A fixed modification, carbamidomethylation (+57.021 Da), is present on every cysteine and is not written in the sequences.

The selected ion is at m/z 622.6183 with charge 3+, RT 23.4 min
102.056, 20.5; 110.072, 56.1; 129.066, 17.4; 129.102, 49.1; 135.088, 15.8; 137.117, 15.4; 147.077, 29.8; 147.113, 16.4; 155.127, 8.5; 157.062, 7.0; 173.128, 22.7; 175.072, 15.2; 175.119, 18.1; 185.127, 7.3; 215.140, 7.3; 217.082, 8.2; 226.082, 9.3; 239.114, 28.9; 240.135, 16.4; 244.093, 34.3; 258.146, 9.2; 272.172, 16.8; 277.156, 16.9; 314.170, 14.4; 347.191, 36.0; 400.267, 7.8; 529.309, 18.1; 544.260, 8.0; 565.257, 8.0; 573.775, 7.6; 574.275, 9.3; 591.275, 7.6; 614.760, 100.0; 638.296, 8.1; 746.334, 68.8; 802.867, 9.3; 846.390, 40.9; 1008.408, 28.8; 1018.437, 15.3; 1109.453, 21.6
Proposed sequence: SSSISEEKGDSDDEKPR
Confidence: very strong
Not ruled out: n/a
PTMs: none
Calculated mass: 1864.8286 Da
Cleavages seen: 11 of 16
Protein match: Apoptotic chromatin condensation inducer in the nucleus (ACIN1, Q9UKV3)
Location: 206-222
Organism: Homo sapiens
Observed mass: 1864.833 Da
Order not fixed by the main ion series: S5-E6, G9-D10, S11-D13
Annotation:
175.119  y1
272.172  y2
400.267  y3
529.309  y4
846.390  y7
1018.437  y9
573.775  y10^2
638.296  y11^2
746.334  y13^2
802.867  y14^2
175.072  b2
565.257  y10-NH3^2
157.062  b2-H2O
244.093  b3-H2O
147.077  a2
102.056  imm(E)
574.275  y10^2+i

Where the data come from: Organism(s): Homo sapiens. The sample: material: formalin-fixed paraffin-embedded tumor tissue; clinical group: diffuse large B-cell lymphoma; mixed: patient tumor and super-SILAC cell line standard; extract: tryptic peptides, strong anion exchange fractionation. enzyme=trypsin. Fragmentation = HCD.